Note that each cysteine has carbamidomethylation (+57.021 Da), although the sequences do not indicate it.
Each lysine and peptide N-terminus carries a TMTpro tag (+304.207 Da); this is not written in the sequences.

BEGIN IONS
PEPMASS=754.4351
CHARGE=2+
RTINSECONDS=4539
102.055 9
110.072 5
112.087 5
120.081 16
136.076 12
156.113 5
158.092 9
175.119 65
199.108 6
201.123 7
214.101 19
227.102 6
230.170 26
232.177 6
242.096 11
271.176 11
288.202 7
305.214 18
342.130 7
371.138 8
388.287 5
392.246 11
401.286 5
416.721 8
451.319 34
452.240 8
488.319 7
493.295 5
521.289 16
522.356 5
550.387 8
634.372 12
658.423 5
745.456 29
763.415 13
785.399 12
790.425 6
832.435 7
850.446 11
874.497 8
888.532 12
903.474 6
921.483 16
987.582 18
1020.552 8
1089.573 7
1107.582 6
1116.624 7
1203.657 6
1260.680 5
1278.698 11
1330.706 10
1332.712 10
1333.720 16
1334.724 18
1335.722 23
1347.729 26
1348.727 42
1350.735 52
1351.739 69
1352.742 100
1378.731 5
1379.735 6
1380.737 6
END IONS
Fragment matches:
* 102.055 = immonium E
* 112.087 = immonium R-NH3
* 158.092 = y1-NH3
* 175.119 = y1
* 271.176 = y2-NH3
* 288.202 = y2
* 305.214 = intact tag
* 392.246 = b1
* 401.286 = y3
* 488.319 = y4
* 493.295 = a2
* 521.289 = b2
* 634.372 = b3
* 658.423 = y6
* 745.456 = y7
* 763.415 = b4
* 832.435 = b5-H2O
* 850.446 = b5
* 874.497 = y8
* 903.474 = b6-H2O
* 921.483 = b6
* 987.582 = y9
* 1020.552 = b7
* 1089.573 = b8-H2O
* 1107.582 = b8
* 1116.624 = y10
Peptide: SEIESAVSLLR (0.99)
Modified residues: only the fixed ones | Chemical formula: C59[13C]7H115N15[15N]2O22 | Precursor error: -1.4 ppm | Share of listed intensity explained: 34% | Cleavages seen: 10 of 10 | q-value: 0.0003

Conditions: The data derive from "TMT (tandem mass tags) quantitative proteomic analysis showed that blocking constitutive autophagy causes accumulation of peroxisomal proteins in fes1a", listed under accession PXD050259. Organism: Arabidopsis thaliana. Conditions of this sample: material: seedlings; medium: MS solid medium. Digestion enzyme: trypsin. Measured on Q Exactive HF (HCD).